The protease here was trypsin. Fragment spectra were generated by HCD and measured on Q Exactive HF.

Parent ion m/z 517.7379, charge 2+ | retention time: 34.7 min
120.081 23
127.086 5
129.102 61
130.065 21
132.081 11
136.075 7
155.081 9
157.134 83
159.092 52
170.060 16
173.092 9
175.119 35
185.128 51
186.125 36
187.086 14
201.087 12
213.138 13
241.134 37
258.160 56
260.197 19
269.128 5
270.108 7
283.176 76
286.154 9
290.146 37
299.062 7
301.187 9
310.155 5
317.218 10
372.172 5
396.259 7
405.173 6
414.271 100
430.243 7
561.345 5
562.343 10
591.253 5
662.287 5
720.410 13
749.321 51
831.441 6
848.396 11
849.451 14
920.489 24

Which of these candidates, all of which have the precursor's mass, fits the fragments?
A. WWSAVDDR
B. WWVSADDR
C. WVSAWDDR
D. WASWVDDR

Choice C, WVSAWDDR. b and y ions matched to peaks: 4 for A, 4 for B, 8 for C and 4 for D.

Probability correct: 0.99
Ions assigned: 159.09 is imm(W), 175.12 is y1, 258.16 is a2, 286.15 is b2, 290.15 is y2, 405.17 is y3, 591.25 is y4, 662.29 is y5, 749.32 is y6, 848.40 is y7